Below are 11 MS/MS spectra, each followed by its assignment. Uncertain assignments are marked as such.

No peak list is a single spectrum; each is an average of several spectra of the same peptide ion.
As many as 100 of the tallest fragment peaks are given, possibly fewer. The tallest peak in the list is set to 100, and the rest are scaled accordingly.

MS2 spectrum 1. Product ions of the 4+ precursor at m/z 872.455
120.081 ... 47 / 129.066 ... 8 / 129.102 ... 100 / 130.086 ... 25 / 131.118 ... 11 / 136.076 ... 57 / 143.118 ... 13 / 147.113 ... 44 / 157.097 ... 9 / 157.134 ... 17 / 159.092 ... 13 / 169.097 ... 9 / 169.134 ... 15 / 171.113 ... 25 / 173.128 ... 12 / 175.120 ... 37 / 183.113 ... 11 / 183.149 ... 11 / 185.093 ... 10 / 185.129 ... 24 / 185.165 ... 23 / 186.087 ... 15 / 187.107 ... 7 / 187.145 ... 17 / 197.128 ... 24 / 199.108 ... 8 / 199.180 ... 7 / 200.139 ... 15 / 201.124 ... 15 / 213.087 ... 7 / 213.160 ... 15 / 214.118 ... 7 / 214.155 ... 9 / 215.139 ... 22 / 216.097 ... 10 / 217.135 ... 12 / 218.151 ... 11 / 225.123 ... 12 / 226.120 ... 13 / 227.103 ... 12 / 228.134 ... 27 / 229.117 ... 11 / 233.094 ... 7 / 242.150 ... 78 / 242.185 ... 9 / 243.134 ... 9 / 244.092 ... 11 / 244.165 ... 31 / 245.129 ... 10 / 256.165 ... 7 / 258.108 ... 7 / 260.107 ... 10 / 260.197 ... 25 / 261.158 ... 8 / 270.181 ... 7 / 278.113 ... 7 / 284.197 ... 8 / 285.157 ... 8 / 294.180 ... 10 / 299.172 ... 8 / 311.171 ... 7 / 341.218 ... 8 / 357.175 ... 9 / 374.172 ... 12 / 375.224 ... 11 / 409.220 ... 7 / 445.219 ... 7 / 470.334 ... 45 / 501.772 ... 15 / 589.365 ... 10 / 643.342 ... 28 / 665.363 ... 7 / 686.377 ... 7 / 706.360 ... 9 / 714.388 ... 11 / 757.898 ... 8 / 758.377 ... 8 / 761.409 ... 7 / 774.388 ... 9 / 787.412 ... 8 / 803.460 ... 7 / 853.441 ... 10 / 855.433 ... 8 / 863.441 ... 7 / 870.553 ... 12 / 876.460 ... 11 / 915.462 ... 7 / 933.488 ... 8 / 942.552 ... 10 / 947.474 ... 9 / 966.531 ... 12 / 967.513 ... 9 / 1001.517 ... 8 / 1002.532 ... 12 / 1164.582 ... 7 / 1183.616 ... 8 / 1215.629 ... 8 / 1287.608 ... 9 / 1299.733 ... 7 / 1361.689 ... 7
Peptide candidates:
* VLPREEELKAQQAMQLMQESNYTDALPLLK, 90%
Fragment annotation: y1-H2O (129.102) | imm Y (136.076) | y4 (470.334) | y1 (147.113) | y1-NH3 (130.086) | y2 (260.197) | a2 (185.165) | y3(2+) (187.145) | b2 (213.160) | b8 (966.531) | b15(2+) (876.460) | b7 (853.441) | y2-H2O (242.185)

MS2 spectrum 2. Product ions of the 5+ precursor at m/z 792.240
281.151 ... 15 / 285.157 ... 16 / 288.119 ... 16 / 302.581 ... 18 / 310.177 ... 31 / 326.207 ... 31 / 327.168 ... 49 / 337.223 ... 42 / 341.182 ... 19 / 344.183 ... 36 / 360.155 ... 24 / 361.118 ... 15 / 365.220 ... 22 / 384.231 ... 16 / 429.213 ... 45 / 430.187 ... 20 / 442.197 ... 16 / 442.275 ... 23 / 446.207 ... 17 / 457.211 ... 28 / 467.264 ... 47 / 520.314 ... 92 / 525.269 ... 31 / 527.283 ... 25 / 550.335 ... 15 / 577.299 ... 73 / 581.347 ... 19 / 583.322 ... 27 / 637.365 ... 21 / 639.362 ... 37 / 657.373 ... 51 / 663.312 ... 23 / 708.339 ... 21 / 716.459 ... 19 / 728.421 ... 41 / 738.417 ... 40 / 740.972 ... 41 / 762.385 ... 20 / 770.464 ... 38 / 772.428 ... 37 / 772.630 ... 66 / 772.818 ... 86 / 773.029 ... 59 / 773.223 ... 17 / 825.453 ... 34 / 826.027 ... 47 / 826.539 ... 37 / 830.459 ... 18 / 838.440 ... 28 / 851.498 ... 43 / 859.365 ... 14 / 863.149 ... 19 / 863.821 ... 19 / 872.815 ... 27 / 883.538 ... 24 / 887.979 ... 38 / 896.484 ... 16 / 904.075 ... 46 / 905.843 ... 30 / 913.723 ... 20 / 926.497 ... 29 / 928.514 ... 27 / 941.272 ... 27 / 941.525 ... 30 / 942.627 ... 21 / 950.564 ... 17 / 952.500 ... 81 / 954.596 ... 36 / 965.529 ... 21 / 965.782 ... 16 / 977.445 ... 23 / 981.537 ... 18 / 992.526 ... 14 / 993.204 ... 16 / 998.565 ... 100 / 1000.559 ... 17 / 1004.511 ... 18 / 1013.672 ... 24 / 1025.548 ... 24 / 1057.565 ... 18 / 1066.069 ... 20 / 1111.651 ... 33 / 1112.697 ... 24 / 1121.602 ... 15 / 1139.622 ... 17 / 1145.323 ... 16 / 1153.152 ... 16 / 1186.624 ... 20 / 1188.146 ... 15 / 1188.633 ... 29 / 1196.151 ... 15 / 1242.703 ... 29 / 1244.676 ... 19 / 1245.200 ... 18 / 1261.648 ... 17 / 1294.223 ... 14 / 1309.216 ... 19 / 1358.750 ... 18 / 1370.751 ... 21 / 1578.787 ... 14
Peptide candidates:
* VPSEQLTLLVREFFDLRPYGLIQMLDLLHPIYK, 90%
Fragment annotation: y8 (998.565) | y4 (520.314) | y32(5+) M+2 (772.818) | y32(5+) M+1 (772.630) | y32(5+) M+3 (773.029) | y5 (657.373) | y18(3+) (728.421) | y6 (770.464) | b15(2+) (887.979) | y32(5+) (772.428) | b21(3+) (825.453) | y9 (1111.651) | y2 (310.177) | b23(3+) (905.843) | y10 (1242.703) | internal MLD (360.155) | b26(3+) (1025.548) | y7 (883.538) | y7(2+) (442.275) | y11 (1370.751) | b22(3+) (863.149) | b14(2+) (830.459) | internal PSEQ (442.197) | b22(2+) (1294.223)

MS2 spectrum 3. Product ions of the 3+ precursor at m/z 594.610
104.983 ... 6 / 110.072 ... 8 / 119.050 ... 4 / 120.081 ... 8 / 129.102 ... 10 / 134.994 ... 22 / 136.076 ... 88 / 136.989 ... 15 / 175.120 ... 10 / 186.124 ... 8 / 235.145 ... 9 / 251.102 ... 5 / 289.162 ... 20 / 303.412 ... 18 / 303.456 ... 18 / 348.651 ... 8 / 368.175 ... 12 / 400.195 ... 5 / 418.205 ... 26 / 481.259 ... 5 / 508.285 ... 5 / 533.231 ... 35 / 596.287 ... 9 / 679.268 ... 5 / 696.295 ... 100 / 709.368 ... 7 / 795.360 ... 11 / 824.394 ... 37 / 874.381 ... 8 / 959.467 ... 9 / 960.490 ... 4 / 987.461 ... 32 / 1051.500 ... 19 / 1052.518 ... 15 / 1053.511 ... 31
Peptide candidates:
* VMHIDLDYVYDENR, 99%
Fragment annotation: y5 (696.295) | imm Y (136.076) | b7 (824.394) | y4 (533.231) | b8 (987.461) | y3 (418.205) | y2 (289.162) | b3 (368.175) | y6 (795.360) | y1 (175.120) | a8 (959.467) | b5 (596.287) | y5(2+) (348.651) | imm H (110.072) | b6 (709.368) | y3-H2O (400.195) | y5-NH3 (679.268) | b4 (481.259)

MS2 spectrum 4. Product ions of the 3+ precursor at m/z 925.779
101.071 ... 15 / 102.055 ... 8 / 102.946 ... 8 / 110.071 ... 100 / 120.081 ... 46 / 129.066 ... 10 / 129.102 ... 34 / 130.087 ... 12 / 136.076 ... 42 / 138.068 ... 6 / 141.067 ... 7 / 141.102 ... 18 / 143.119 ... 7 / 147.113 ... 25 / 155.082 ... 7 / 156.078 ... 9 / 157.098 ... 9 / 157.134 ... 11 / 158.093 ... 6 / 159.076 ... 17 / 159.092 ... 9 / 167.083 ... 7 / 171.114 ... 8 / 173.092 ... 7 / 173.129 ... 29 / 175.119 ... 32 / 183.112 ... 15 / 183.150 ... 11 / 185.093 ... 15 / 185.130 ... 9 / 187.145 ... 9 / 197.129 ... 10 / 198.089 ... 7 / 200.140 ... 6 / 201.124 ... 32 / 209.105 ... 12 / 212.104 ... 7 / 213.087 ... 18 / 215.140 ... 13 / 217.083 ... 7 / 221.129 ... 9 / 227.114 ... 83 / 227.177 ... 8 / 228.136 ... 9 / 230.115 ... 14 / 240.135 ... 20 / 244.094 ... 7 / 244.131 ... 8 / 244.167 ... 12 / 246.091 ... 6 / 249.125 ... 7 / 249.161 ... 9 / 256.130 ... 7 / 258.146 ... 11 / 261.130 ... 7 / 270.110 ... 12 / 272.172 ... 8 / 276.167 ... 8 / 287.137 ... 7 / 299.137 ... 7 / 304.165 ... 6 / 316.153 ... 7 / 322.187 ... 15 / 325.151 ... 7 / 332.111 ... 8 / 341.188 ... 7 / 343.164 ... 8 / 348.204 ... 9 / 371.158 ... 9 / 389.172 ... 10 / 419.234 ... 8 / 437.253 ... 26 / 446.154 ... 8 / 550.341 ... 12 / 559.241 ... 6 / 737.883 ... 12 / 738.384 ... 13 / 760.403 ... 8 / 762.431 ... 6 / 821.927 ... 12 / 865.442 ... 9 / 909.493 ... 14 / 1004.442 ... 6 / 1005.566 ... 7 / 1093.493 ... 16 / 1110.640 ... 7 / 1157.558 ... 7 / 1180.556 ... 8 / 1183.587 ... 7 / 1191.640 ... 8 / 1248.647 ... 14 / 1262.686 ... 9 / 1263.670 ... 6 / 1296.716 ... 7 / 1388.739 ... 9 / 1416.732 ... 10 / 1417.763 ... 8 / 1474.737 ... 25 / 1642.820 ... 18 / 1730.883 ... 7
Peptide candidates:
* VTGETNTDDLSPAPDAWSRPDIPLHA, 90%
Fragment annotation: imm H (110.071) | y2 (227.114) | b2 (201.124) | a2 (173.129) | y4 (437.253) | y13 (1474.737) | b3-H2O (240.135) | y15 (1642.820) | b2-H2O (183.112) | y3-H2O (322.187) | y13(2+) M+1 (738.384) | y15(2+) (821.927) | y2-H2O (209.105) | y5 (550.341) | y13(2+) (737.883) | b3 (258.146) | internal TGET (389.172) | imm W (159.092) | y16(2+) (865.442) | y11 (1262.686) | internal PLH (348.204) | internal TDD (332.111) | y10 (1191.640) | internal NTDD (446.154) | imm E (102.055) | y9 (1005.566) | internal SPA (256.130) | internal DLS (316.153) | y7 (762.431) | y11 M+1 (1263.670)

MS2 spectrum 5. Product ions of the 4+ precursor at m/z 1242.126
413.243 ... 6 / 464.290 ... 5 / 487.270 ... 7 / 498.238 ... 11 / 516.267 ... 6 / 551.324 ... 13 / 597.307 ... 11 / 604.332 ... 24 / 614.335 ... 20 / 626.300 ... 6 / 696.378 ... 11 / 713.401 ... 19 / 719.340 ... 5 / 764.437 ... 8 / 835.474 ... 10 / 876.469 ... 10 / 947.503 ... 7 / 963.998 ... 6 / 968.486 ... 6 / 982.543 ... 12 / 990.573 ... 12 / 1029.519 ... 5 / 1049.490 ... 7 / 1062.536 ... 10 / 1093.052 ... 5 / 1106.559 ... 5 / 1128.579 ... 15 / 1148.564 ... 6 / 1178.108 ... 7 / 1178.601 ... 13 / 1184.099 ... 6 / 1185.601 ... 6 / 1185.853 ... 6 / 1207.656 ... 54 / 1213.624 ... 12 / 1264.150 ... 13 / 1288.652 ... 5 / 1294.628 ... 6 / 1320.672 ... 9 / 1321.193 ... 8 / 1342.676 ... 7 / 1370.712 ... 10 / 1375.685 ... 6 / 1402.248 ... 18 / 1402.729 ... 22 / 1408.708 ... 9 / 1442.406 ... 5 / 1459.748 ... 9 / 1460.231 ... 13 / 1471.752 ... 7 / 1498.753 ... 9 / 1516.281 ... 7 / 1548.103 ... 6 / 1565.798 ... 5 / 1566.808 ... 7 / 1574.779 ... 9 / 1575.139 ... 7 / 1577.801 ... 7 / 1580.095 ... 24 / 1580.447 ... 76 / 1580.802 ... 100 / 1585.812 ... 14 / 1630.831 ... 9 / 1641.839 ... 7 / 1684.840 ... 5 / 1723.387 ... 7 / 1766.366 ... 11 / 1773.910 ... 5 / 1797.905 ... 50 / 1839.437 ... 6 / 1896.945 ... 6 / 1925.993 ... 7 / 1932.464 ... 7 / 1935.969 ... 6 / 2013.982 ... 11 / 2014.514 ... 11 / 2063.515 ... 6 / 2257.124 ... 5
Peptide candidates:
* VQPFGNVVVYADMTGKEVIDYLTAVAQMKPDSGAYPQFANVSFVAK, 99%
Fragment annotation: y11 (1207.656) | y17 (1797.905) | y11(2+) (604.332) | internal PFGNVV (614.335) | y21(2+) (1128.579) | y15 (1585.812) | y22(2+) M+1 (1178.601) | y5 (551.324) | y27(2+) M+1 (1460.231) | y24(2+) (1264.150) | y23(2+) (1213.624) | y9 (982.543) | y8 (835.474) | y12 (1370.712) | y27(2+) (1459.748) | y39(3+) (1408.708) | y25(2+) (1320.672) | y25(2+) M+1 (1321.193) | y7 (764.437) | y28(2+) (1516.281) | y37(3+) (1342.676) | y22(2+) (1178.108) | y18 (1925.993) | y38(3+) (1375.685) | b6-NH3 (626.300) | y29(2+) (1565.798) | y20(2+) (1093.052) | y4 (464.290)

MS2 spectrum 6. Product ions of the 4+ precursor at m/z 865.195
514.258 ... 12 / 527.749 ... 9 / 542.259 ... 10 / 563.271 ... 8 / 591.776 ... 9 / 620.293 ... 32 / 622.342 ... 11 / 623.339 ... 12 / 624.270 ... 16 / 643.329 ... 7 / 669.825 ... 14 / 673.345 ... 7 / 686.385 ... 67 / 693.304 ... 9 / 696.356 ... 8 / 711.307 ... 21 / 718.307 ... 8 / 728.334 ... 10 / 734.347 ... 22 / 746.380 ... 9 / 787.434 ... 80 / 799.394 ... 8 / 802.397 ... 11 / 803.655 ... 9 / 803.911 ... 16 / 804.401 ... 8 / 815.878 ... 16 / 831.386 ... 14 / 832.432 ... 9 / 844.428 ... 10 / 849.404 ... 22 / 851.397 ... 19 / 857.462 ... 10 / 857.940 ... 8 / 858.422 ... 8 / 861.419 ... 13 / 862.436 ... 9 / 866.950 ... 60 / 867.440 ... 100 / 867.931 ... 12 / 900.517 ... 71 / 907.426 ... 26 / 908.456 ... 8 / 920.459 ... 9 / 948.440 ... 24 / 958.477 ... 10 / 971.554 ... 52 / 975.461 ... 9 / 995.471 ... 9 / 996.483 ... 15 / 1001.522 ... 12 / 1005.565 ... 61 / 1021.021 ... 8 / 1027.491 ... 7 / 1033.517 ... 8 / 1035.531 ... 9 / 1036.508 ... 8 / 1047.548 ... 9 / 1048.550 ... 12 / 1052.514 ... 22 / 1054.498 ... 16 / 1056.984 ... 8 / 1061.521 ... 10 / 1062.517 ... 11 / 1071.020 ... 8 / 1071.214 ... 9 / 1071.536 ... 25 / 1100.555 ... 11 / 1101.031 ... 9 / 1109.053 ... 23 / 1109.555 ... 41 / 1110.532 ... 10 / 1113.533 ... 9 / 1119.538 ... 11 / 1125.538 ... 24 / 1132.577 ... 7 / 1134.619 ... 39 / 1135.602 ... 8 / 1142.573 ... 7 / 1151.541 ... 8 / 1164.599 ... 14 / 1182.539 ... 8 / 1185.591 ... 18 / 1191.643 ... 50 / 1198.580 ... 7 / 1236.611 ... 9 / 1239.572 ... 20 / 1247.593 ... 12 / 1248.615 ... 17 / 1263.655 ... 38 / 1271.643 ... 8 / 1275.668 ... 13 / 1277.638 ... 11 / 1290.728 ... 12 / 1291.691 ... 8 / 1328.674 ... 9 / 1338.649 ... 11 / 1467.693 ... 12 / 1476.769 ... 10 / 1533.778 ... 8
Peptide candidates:
* VDATFVTKAINEQPLN[+0.9840]LGQGIWLSDSAEGNLR, 45%
* VDATFVTKAIN[+0.9840]EQPLNLGQGIWLSDSAEGNLR, 45%
The fragments leave the site open.
Fragment annotation (first sequence): y17-NH3(2+) (907.426) | y9 (948.440) | b7 (734.347) | y16-H2O(2+) (849.404) | y11 M+1 (1248.615) | y8 (861.419) | y11 (1247.593) | y10 M+1 (1062.517) | y10 (1061.521) | b8-H2O (844.428) | y7 (746.380) | b8 (862.436) | y16(2+) (858.422) | b19(2+) (1021.021) | b12-H2O (1271.643) | b11-H2O (1142.573)

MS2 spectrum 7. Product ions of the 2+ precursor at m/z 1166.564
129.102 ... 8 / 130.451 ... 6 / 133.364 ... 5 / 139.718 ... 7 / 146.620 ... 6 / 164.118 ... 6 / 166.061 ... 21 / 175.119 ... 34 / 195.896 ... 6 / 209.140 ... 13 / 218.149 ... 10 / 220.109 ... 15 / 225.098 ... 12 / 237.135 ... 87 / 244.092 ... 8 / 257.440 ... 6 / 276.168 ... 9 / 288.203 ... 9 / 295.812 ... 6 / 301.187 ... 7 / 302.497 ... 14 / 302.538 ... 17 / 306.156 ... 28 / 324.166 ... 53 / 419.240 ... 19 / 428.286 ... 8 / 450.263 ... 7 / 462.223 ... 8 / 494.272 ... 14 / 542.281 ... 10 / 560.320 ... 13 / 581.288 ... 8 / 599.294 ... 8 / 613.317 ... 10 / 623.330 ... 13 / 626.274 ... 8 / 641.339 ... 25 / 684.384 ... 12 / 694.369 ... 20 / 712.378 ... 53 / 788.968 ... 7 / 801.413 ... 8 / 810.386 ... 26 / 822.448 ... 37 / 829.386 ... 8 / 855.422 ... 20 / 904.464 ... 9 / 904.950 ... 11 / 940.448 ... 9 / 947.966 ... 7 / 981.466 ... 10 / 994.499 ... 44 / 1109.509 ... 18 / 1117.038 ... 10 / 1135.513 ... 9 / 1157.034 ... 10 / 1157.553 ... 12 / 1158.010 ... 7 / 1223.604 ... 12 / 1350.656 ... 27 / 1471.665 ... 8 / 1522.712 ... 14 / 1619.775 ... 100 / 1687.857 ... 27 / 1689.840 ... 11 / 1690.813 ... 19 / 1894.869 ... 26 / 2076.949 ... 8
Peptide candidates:
* VHSIGFAPGDQ[+0.9840]LDGDYVNAVTR, 99%
Fragment annotation: b2 (237.135) | b7 (712.378) | b3 (324.166) | y9 (994.499) | y7 (822.448) | y1 (175.119) | b3-H2O (306.156) | b6 (641.339) | b7-H2O (694.369) | b4-H2O (419.240) | y10 (1109.509) | b5 (494.272) | y5 (560.320) | b6-H2O (623.330) | a2 (209.140) | b12 (1223.604) | a7 (684.384) | internal HS (225.098) | prec-H2O(2+) (1157.553) | y21(2+) (1117.038) | b10 (981.466) | y2 (276.168)

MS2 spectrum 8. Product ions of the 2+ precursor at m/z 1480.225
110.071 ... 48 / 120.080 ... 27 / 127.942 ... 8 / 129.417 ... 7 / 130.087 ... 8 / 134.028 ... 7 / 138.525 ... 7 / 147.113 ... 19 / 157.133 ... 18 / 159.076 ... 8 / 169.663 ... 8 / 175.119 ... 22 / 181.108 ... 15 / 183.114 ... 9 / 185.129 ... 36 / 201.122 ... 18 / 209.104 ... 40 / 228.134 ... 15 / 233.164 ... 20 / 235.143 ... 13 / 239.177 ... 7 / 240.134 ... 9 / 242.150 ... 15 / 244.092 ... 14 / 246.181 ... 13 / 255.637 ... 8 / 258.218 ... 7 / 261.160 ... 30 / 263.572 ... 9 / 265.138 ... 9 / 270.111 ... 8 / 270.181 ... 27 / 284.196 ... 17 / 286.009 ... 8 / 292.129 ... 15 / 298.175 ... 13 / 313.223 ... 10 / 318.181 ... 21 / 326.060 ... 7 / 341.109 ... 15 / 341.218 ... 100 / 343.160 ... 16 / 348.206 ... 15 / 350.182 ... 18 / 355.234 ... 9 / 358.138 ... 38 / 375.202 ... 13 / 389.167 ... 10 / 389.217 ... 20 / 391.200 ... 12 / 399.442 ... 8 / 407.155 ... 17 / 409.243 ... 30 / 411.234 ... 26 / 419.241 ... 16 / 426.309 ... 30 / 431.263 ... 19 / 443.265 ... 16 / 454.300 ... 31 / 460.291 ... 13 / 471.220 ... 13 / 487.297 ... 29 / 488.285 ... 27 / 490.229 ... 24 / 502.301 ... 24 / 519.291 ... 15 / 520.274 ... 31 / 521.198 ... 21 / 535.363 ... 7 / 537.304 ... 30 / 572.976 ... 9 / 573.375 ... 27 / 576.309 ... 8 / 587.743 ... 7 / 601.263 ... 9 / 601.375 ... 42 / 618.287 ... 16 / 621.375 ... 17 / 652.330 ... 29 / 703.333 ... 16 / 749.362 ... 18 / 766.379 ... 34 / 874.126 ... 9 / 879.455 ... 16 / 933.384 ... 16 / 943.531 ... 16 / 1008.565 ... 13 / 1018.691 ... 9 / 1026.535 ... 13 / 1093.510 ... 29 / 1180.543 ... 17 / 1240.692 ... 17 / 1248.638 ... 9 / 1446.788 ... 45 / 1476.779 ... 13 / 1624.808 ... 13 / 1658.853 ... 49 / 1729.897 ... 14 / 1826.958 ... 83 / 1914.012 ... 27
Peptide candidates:
* VTGETNTDDLSPAPDAWSRPDIPLHALA, 90%
Fragment annotation: y17 (1826.958) | y15 (1658.853) | imm H (110.071) | y13 (1446.788) | y2-H2O (185.129) | y18 (1914.012) | y4 (411.234) | b2 (201.122) | y6 (621.375) | b7 (703.333) | b9 (933.384) | y16 (1729.897) | b3-H2O (240.134) | b2-H2O (183.114)

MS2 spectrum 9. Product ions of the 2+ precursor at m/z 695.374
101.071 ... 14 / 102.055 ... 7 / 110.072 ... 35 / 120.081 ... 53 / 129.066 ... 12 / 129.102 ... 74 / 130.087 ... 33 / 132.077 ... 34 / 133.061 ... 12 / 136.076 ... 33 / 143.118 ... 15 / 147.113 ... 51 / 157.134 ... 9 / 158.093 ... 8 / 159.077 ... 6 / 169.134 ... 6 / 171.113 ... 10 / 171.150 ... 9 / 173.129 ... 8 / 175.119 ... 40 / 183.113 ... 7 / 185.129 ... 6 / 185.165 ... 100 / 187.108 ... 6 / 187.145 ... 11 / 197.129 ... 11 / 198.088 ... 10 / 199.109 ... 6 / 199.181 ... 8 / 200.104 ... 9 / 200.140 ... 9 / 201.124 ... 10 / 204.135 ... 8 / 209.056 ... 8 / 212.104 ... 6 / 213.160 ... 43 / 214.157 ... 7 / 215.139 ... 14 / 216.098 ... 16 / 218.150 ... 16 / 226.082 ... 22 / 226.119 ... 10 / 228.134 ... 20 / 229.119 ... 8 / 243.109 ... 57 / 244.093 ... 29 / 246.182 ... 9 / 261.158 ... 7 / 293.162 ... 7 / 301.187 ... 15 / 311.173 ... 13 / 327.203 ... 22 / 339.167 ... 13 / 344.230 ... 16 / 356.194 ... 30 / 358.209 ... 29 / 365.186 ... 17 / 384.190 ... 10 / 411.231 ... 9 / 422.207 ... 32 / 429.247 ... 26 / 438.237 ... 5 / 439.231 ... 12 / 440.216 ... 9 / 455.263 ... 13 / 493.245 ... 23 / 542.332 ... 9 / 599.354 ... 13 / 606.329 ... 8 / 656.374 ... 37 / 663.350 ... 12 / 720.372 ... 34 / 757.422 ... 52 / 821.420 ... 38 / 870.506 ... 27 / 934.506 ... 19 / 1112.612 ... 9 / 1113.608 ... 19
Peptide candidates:
* VIN[+0.9840]QLTGGLAGM[+15.9949]AK, 95%
Fragment annotation: a2 (185.165) | y1-H2O (129.102) | y9-CH4SO (757.422) | y1 (147.113) | b2 (213.160) | y9 (821.420) | y8-CH4SO (656.374) | y8 (720.372) | y1-NH3 (130.087) | y4 (422.207) | y4-CH4SO (358.209) | y10-CH4SO (870.506) | y5-CH4SO (429.247) | y5 (493.245) | internal GGL (228.134) | y10 (934.506) | y3 (365.186) | internal TGG (216.098) | y2 (218.150) | y3-CH4SO (301.187) | imm Q (101.071) | y7-CH4SO (599.354) | y7 (663.350) | internal TGG-H2O (198.088) | y2-NH3 (201.124) | y6-CH4SO (542.332) | y2-H2O (200.140) | y6 (606.329) | b4-H2O (438.237)

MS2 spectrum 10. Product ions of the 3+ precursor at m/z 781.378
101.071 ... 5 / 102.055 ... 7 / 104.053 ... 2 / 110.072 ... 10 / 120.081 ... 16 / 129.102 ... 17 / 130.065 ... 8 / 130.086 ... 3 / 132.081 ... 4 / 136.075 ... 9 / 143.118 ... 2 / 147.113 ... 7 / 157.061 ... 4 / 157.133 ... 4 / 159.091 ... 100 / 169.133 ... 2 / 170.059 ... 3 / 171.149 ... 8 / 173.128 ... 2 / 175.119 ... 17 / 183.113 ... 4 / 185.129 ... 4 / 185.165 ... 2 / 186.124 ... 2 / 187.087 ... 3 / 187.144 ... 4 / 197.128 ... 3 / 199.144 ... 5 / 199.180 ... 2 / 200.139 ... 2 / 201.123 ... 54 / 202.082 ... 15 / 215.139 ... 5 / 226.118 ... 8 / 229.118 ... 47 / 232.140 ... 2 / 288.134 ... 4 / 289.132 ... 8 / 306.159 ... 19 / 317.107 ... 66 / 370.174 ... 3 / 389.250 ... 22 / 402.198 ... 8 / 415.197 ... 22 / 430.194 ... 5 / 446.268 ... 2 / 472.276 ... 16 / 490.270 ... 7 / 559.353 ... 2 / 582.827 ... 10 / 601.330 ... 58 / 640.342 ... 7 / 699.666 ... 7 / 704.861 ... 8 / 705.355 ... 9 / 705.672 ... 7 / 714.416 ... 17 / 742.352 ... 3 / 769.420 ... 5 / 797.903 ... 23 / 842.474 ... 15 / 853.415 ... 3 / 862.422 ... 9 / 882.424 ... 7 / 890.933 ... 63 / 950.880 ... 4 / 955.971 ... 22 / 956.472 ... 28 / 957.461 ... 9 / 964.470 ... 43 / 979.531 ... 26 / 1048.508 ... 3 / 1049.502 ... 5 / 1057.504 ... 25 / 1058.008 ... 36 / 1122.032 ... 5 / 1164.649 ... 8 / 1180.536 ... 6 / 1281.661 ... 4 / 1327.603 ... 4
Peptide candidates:
* VEWFGEWEDGKHQIPDTIR, 99%
Fragment annotation: imm W (159.091) | y15(2+) (890.933) | y5 (601.330) | a2 (201.123) | b2 (229.118) | y16(2+) (964.470) | y17(2+) M+1 (1058.008) | y8 (979.531) | y17(2+) (1057.504) | y13(2+) (797.903) | b3 (415.197) | y3 (389.250) | y6 (714.416) | y1 (175.119) | imm F (120.081) | y7 (842.474) | imm H (110.072) | y10(2+) (582.827) | y12(2+) M+1 (705.355) | y14(2+) (862.422) | y10 (1164.649) | y12(2+) (704.861) | y15-NH3(2+) (882.424) | y11(2+) (640.342) | imm E (102.055) | y8(2+) (490.270) | internal EDGK (430.194) | y18(2+) (1122.032) | internal TI (215.139) | imm Q (101.071) | internal TI-CO (187.144) | internal TI-H2O (197.128) | y17-H2O(2+) (1048.508) | y14-H2O(2+) (853.415) | y3-H2O(2+) (186.124)

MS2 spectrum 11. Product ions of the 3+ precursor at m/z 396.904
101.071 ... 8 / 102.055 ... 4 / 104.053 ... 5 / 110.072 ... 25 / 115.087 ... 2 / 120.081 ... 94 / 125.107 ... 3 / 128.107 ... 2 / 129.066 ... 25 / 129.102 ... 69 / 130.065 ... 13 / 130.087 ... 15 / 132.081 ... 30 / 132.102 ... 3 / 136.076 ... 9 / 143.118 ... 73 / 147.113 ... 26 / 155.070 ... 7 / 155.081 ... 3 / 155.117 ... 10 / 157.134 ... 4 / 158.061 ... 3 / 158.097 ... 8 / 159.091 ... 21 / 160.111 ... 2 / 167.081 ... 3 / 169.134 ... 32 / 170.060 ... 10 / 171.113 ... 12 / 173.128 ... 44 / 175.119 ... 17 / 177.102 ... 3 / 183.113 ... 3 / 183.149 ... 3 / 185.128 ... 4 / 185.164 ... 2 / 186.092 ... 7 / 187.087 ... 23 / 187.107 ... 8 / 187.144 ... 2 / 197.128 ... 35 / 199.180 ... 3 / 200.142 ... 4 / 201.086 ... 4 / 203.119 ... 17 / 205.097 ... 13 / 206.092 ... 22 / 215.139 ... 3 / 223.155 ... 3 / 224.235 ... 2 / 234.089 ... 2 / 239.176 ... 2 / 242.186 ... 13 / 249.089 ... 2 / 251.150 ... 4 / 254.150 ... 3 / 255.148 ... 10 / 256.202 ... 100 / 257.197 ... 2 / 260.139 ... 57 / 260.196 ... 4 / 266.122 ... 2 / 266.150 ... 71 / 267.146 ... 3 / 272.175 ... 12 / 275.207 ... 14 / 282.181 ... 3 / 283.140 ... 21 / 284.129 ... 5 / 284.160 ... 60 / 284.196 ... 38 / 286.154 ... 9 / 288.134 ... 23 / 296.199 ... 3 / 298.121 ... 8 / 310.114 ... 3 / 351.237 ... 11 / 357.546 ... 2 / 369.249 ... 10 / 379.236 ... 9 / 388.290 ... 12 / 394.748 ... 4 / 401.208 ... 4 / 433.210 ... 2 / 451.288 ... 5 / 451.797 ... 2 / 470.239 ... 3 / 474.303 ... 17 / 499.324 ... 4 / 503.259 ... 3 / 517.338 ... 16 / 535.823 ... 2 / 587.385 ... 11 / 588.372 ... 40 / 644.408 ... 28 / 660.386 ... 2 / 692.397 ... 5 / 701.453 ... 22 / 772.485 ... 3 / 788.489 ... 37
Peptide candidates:
* TWLSLAELKK, 99%
Fragment annotation: y1-H2O (129.102) | a2 (260.139) | y5 (588.372) | y7 (788.489) | y1 (147.113) | b2 (288.134) | y6 (701.453) | imm W (159.091) | y4 (517.338) | y1-NH3 (130.087) | y2 (275.207) | y3 (388.290) | y6(2+) (351.237) | y8(2+) (451.288) | imm E (102.055) | internal SLAE (401.208) | y7(2+) (394.748) | y4-H2O (499.324) | b4-H2O (470.239) | y2-H2O (257.197) | y8(2+) M+1 (451.797) | y9-NH3(2+) (535.823)

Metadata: Sample: Escherichia coli. Precursor fragmentation: HCD.